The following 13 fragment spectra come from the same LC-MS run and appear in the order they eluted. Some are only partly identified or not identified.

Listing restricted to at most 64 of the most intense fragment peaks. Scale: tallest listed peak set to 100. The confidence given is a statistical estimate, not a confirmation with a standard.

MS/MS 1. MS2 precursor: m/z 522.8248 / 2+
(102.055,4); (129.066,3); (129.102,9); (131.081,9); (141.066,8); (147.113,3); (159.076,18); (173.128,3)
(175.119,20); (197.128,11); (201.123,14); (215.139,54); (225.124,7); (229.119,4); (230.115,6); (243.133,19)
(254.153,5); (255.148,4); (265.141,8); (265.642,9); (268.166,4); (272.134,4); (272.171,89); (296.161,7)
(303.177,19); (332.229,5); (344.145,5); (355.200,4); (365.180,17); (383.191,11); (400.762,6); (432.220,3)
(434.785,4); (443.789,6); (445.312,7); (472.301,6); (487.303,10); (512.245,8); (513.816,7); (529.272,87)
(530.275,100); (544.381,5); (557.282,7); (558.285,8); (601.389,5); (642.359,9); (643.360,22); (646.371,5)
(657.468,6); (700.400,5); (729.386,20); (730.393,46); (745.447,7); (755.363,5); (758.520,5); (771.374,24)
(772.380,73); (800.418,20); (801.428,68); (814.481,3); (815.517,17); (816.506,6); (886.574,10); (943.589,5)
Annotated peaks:
129.102 → y1-H2O
131.081 → a2
141.066 → b2-H2O
147.113 → y1
159.076 → b2
230.115 → b3
332.229 → y3
434.785 → y9-H2O^2+
443.789 → y9^2+
445.312 → y4
472.301 → y10^2+
513.816 → parent-H2O^2+
544.381 → y5
657.468 → y6
758.520 → y7
886.574 → y9
943.589 → y10
Leading candidate: TGAGTLVLGKK
Match probability: 90%
Neutral mass: 1043.635 Da

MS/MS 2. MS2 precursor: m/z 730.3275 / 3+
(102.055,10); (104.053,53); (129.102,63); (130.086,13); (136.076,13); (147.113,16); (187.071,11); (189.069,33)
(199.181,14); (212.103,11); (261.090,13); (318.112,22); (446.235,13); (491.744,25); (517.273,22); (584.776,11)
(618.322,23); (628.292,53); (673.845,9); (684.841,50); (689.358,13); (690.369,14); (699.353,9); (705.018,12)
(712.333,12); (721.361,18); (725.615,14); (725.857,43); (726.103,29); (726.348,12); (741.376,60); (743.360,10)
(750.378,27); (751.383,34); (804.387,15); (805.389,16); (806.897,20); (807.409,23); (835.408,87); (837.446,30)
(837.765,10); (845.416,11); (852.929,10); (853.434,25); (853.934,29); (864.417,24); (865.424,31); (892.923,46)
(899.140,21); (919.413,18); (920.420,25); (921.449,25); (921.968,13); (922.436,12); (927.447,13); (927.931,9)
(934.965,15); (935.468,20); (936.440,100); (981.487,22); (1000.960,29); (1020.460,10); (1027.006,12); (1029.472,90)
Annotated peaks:
102.055 → E immonium
104.053 → M immonium
187.071 → int(GE)
189.069 → b2
212.103 → int(NP)
318.112 → b3
491.744 → y9^2+
584.776 → y11^2+
628.292 → y12^2+
684.841 → y13^2+
712.333 → y7
741.376 → y14^2+
806.897 → y15^2+
835.408 → y16^2+
892.923 → y17^2+
927.931 → y18-NH3^2+
936.440 → y18^2+
1000.960 → y19^2+
1020.460 → y20-H2O^2+
1029.472 → y20^2+
Leading candidate: MGESDGMLISADRNPN[Ammonia-loss]TNGAR
Match probability: 35%
Competing matches: MGESDGMLISADRNPNTN[Ammonia-loss]GAR (35%); none of these (30%)
Localization is not certain.
Neutral mass: 2187.961 Da

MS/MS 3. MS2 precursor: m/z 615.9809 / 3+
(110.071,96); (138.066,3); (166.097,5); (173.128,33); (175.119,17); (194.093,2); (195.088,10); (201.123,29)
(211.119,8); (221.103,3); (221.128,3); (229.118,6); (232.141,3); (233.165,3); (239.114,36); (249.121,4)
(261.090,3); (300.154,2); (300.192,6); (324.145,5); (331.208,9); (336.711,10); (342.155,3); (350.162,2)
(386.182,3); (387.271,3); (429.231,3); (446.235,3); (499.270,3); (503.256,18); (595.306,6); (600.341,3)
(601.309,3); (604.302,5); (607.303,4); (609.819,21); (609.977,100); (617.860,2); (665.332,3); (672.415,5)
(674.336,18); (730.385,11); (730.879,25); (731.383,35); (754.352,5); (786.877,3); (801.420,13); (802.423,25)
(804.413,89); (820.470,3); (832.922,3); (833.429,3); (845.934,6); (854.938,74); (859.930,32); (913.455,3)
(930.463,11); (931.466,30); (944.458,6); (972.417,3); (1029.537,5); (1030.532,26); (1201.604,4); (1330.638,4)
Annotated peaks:
110.071 → H immonium
173.128 → int(SI-CO)
175.119 → y1
201.123 → int(SI)
211.119 → a2
221.103 → b2-H2O
221.128 → int(TF-CO)
239.114 → b2
249.121 → int(TF)
300.154 → int(IEG)
336.711 → y5^2+
386.182 → b3
387.271 → y3
499.270 → b4
609.819 → y10^2+
609.977 → parent-H2O^3+
665.332 → y11-H2O^2+
672.415 → y5
674.336 → y11^2+
730.879 → y12^2+
731.383 → y12^2+ 13C
754.352 → b7-H2O
786.877 → b13^2+
804.413 → y13^2+
845.934 → y14-H2O^2+
854.938 → y14^2+
944.458 → y7-NH3
1201.604 → y10-NH3
Leading candidate: HTFIEGSIC[Propionamide]DRELVR
Match probability: 75%
Competing matches: none of these (25%)
Neutral mass: 1844.921 Da

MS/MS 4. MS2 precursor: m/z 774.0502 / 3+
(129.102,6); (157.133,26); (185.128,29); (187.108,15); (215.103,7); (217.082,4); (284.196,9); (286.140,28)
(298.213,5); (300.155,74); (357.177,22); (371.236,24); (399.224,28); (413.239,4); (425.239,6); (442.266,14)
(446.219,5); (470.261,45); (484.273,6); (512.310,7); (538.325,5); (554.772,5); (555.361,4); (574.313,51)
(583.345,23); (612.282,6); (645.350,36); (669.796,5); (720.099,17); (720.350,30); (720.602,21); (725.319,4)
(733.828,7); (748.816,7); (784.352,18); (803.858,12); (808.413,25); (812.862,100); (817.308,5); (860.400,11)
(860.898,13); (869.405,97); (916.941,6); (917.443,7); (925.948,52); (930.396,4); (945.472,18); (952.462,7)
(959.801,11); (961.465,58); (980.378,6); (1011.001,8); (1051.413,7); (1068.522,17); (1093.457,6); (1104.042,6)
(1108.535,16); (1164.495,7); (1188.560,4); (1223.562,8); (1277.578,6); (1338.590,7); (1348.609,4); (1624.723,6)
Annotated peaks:
129.102 → y1-H2O
157.133 → a2
185.128 → b2
187.108 → int(DV-CO)
215.103 → int(DV)
284.196 → int(VAI)
286.140 → int(ADV)
298.213 → int(AII)
300.155 → b3
357.177 → int(ADVA)
399.224 → b4
442.266 → a5
470.261 → b5
554.772 → y8^2+
574.313 → y4
583.345 → b6
612.282 → y9^2+
645.350 → y5
669.796 → y10^2+
725.319 → y11-NH3^2+
733.828 → y11^2+
784.352 → y12^2+
803.858 → y13-H2O^2+
808.413 → y6
812.862 → y13^2+
860.400 → y14-H2O^2+
860.898 → y14-NH3^2+
869.405 → y14^2+
916.941 → y15-H2O^2+
917.443 → y15-H2O^2+ 13C
925.948 → y15^2+
945.472 → y7
952.462 → y16-H2O^2+
961.465 → y16^2+
1011.001 → y17^2+
1068.522 → y18^2+
1108.535 → y8
1223.562 → y9
1338.590 → y10
1624.723 → y13
Leading candidate: LADVAIIGTQDDYHYAPC[Propionamide]RK
Match probability: 70%
Competing matches: none of these (30%)
Neutral mass: 2319.129 Da

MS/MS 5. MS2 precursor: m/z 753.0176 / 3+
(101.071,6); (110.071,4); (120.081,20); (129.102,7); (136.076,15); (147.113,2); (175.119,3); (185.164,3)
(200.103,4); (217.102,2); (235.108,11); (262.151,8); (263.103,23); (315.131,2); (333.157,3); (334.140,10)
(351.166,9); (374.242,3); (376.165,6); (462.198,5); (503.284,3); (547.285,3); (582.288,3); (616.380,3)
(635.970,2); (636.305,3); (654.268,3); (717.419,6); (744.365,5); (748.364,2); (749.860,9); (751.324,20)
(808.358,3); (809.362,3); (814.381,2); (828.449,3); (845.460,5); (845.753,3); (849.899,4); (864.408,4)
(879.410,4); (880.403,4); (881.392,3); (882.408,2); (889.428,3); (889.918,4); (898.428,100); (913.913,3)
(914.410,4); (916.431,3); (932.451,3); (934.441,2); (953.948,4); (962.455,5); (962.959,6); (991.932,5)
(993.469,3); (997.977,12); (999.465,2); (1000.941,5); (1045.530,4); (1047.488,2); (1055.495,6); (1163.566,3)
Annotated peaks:
101.071 → Q immonium
120.081 → F immonium
136.076 → Y immonium
175.119 → y1
200.103 → int(AQ)
235.108 → a2
263.103 → b2
315.131 → int(DAQ)
334.140 → b3
376.165 → y6^2+
462.198 → b4
654.268 → y5
749.860 → y12^2+
751.324 → y6
814.381 → y13^2+
849.899 → y14^2+
864.408 → y7
889.428 → b16^2+
889.918 → y15-NH3^2+
898.428 → y15^2+
953.948 → y16-NH3^2+
962.455 → y16^2+
962.959 → y16^2+ 13C
997.977 → y17^2+
1055.495 → y18^2+
Leading candidate: FDAQPAEYRESVLPSSC[Propionamide]MR
Match probability: 70%
Competing matches: none of these (30%)
Neutral mass: 2256.031 Da

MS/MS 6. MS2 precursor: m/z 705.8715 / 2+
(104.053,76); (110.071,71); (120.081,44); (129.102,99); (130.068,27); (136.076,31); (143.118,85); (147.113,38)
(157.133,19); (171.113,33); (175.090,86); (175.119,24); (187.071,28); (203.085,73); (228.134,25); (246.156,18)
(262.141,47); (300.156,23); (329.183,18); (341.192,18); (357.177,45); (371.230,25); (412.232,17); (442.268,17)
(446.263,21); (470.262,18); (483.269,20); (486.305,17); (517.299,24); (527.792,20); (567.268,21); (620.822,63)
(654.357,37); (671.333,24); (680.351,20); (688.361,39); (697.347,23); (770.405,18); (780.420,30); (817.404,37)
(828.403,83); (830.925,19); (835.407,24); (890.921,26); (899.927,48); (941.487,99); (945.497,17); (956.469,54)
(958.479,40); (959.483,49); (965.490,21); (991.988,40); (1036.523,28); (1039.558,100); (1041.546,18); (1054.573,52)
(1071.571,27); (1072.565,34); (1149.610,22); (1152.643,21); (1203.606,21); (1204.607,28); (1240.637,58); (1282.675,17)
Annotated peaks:
110.071 → H immonium
129.102 → y1-H2O
143.118 → a2
147.113 → y1
171.113 → b2
228.134 → b3
262.141 → y2
300.156 → int(IGE)
329.183 → a4
357.177 → b4
442.268 → a5
446.263 → y4
470.262 → b5
517.299 → y5
527.792 → y9^2+
620.822 → y11^2+
654.357 → y6
828.403 → y7
941.487 → y8
965.490 → b9
1036.523 → b10
1054.573 → y9
1149.610 → b11
1240.637 → y11
Leading candidate: GIGEILC[Propionamide]HAAIDK
Match probability: 90%
Neutral mass: 1409.728 Da

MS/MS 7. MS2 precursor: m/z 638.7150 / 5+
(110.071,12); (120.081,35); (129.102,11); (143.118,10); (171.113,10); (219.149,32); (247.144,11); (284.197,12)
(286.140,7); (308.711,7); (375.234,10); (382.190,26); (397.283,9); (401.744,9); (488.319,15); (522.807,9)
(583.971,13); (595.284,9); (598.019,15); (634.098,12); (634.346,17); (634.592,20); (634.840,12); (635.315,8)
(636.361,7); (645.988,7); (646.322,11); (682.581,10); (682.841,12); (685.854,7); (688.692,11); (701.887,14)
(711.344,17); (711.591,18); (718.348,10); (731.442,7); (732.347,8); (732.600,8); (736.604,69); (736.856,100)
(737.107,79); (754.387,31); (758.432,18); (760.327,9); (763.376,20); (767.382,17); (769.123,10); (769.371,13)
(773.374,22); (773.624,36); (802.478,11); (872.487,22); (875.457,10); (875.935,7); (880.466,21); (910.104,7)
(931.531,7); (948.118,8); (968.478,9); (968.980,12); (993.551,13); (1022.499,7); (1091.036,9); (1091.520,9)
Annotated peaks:
110.071 → H immonium
120.081 → F immonium
219.149 → a2
247.144 → b2
382.190 → y7^2+
595.284 → y5
763.376 → y7
948.118 → y24^3+
Leading candidate: VFTDELEDLARTQIRDVC[Propionamide]NHPAFEGSR
Match probability: 30%
Competing matches: none of these (70%)
Neutral mass: 3188.539 Da

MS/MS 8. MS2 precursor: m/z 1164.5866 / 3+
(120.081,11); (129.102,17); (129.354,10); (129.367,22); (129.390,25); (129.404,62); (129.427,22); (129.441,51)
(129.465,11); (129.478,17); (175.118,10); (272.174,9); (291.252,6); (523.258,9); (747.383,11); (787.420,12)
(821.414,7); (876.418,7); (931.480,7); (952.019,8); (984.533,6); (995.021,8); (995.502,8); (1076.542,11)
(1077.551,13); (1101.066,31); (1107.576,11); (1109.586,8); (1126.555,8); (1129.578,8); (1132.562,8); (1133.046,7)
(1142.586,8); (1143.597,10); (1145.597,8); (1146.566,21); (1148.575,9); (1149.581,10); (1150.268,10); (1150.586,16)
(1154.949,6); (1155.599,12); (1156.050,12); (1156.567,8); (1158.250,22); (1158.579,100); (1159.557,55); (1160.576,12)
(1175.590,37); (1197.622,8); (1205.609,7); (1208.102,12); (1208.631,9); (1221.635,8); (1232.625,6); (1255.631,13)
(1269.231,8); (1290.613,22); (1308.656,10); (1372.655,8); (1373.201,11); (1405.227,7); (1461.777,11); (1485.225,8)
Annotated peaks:
120.081 → F immonium
175.118 → y1
523.258 → y4
747.383 → b6
787.420 → b13^2+
876.418 → b7
995.021 → b18^2+
1076.542 → y9
1077.551 → y9 13C
1101.066 → b20^2+
1142.586 → y21-H2O^2+
1149.581 → b21-H2O^2+
1158.250 → parent-H2O^3+
1158.579 → b21^2+
1175.590 → y10
1208.102 → b22^2+
1290.613 → y11
Leading candidate: ALQYRDEILSRVESGLASPDDVPEVVESNFR picked at isotope +1
Match probability: 90%
Neutral mass: 3490.738 Da (M+1 peak)

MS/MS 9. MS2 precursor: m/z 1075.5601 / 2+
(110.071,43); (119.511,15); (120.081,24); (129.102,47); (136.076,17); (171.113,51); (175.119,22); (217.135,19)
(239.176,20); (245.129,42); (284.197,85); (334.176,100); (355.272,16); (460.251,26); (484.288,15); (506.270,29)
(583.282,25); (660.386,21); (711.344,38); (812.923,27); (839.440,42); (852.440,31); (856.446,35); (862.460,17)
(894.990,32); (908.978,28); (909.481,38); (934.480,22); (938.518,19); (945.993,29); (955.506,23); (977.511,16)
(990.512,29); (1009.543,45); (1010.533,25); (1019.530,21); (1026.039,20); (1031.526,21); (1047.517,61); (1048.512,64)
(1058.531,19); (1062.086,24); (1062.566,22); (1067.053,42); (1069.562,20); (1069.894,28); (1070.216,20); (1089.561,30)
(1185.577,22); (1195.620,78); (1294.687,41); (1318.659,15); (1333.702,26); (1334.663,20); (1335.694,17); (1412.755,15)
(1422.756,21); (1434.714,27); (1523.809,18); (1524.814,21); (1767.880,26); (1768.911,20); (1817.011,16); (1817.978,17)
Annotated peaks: no ion series assigned
Leading candidate: no peptide assigned
Neutral mass: 2149.106 Da

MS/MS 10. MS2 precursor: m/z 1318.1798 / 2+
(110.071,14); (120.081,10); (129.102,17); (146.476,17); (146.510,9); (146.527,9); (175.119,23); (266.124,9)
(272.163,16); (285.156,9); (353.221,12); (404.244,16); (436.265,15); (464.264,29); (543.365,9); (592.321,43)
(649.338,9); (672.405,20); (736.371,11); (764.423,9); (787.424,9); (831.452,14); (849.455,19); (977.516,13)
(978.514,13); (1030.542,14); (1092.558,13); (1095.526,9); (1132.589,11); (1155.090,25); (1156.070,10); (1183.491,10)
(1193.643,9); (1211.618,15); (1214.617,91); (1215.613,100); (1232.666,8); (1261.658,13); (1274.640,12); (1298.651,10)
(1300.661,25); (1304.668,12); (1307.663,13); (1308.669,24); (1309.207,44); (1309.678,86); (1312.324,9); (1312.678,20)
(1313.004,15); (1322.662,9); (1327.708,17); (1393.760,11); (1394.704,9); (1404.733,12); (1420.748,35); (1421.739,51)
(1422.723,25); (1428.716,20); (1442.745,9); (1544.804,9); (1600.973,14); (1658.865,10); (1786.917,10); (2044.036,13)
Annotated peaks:
110.071 → H immonium
175.119 → y1
266.124 → int(HQ)
436.265 → a5
464.264 → b5
543.365 → y5
592.321 → b6
649.338 → b7
672.405 → y6
736.371 → b8
787.424 → y7
831.452 → b9-H2O
849.455 → b9
977.516 → b10
978.514 → b10 13C
1030.542 → y9
1214.617 → y11
1215.613 → y11 13C
1307.663 → b13
1308.669 → parent-H2O^2+
1309.678 → y12-H2O
1327.708 → y12
1420.748 → b14
Leading candidate: GGVLHQGSIQNCLLPSGWDELLAAR picked at isotope +1
Match probability: 55%
Competing matches: GGVLHQGSIQN[Deamidated]CLLPSGWDELLAAR (40%)
Either deamidation, or the instrument picked a heavier isotope.
Neutral mass: 2634.345 Da (M+1 peak)

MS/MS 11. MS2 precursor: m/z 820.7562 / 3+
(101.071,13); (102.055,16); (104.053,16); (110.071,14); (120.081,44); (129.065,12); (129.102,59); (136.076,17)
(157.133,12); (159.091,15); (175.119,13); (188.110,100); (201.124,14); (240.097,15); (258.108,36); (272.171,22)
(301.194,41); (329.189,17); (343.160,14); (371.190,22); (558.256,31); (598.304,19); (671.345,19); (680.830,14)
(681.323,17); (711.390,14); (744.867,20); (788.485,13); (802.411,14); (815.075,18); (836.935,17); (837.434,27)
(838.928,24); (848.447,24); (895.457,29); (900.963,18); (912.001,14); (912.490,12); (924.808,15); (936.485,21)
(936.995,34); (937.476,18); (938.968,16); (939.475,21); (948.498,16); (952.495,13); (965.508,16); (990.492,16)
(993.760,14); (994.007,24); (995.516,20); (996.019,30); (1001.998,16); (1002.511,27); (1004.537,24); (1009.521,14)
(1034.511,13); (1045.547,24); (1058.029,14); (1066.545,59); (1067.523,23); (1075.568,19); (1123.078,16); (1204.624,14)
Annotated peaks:
101.071 → Q immonium
102.055 → E immonium
159.091 → W immonium
175.119 → y1
240.097 → b3-H2O
258.108 → b3
329.189 → y6-H2O^2+
371.190 → b4
895.457 → y16^2+
938.968 → y17^2+
939.475 → y17^2+ 13C
948.498 → b18-NH3^2+
995.516 → y18^2+
996.019 → y18^2+ 13C
1034.511 → y9
Leading candidate: DAALVISGILASQWEETKTAAER picked at isotope +1
Match probability: 30%
Competing matches: DAALVISGILASQ[Deamidated]WEETKTAAER (10%); none of these (60%)
Either deamidation, or the instrument picked a heavier isotope.
Neutral mass: 2459.247 Da (M+1 peak)

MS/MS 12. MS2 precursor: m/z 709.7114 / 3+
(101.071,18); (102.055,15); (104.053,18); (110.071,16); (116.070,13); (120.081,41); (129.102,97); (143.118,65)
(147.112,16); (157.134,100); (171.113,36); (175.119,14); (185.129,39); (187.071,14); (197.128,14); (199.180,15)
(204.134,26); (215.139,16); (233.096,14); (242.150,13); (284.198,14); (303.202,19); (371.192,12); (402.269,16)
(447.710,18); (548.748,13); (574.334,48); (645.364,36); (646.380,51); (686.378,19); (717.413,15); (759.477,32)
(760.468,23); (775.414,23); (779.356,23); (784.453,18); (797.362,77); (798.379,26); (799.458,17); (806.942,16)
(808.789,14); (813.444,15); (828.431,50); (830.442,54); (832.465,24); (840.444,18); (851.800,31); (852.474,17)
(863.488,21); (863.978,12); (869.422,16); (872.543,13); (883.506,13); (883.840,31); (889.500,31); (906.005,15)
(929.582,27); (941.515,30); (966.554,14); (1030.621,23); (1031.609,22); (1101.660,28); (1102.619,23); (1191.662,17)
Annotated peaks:
104.053 → M immonium
110.071 → H immonium
129.102 → y1-H2O
143.118 → a2
147.112 → y1
171.113 → b2
204.134 → y2
284.198 → int(GLL)
303.202 → y3
402.269 → y4
447.710 → b9^2+
548.748 → b11^2+
759.477 → y7
779.356 → b8-H2O
797.362 → b8
929.582 → y9
1030.621 → y10
1101.660 → y11
Leading candidate: IGHCGTLDPMATGLLMLVVGK picked at isotope +1
Match probability: 99%
Neutral mass: 2126.112 Da (M+1 peak)

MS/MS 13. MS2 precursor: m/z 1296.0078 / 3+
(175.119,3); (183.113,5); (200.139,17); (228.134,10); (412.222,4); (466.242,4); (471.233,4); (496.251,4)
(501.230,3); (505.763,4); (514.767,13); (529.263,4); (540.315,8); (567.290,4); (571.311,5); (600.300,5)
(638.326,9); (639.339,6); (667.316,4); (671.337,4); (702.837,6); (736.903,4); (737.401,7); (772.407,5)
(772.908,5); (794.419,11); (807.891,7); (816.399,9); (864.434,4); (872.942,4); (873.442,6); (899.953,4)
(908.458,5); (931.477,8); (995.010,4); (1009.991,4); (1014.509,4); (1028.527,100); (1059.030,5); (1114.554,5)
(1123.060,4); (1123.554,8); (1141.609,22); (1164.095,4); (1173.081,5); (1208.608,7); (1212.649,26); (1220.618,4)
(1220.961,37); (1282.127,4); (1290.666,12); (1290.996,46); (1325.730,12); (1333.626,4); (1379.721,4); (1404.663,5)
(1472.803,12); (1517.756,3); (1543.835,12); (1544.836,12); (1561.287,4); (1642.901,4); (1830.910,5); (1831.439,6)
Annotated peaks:
175.119 → y1
639.339 → b6
772.407 → y14^2+
772.908 → y14^2+ 13C
1290.666 → y12
1543.835 → y14
1544.836 → y14 13C
1642.901 → y15
Leading candidate: [Delta:H(2)C(2)]-AADLLEKESGYEVEVVDLRTVRPLDMDTVIASVAR
Match probability: 25%
Competing matches: TVRENASSLGIDPLRIGVMGFSAGGHLAAMTSTLWNR (15%); none of these (60%)
More than one sequence is compatible with the scan.
Neutral mass: 3885.002 Da

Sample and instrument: Sampled organism(s): Akkermansia muciniphila ATCC BAA-835. The sample: strain: MucT (ATCC BAA-835); material: cells; medium: basal medium; treatment: vehicle control; time: 21 h. Cleaved with trypsin. Instrument = Orbitrap Exploris 480; fragmentation = HCD.